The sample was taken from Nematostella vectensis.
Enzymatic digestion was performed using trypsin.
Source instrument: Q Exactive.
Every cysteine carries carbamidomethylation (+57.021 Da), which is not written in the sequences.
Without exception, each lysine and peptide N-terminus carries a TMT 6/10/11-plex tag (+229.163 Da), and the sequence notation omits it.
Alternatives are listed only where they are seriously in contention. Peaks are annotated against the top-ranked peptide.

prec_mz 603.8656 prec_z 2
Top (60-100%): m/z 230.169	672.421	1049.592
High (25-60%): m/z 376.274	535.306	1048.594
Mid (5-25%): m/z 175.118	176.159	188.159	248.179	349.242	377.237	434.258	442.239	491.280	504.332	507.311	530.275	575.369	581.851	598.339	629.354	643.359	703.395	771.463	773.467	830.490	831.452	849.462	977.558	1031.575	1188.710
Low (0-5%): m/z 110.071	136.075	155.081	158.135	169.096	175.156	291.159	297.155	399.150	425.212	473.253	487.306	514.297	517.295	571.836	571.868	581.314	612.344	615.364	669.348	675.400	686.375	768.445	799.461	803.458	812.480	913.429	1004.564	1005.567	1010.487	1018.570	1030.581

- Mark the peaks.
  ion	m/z
cleaved tag	230.17
int(PAQ)	297.16
a1	349.24
y1	376.27
b1	377.24
b2	434.26
y2-NH3	487.31
y2	504.33
a3	507.31
b3-H2O	517.30
b3	535.31
y3	575.37
y4	672.42
a5	675.40
b5	703.40
y5	773.47
a6	803.46
y6-H2O	812.48
y6	830.49
b6	831.45

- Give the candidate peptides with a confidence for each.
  {"FGTPAQK": "near certain, 99%"}

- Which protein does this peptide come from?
  PUM-HD domain-containing protein (NEMVEDRAFT_v1g184407, A7S171), residues 175 to 181.

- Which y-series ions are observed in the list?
  y1, y2, y3, y4, y5 and y6.

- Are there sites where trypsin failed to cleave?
  Missed sites: 0.

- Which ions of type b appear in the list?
  b1, b2, b3, b5 and b6.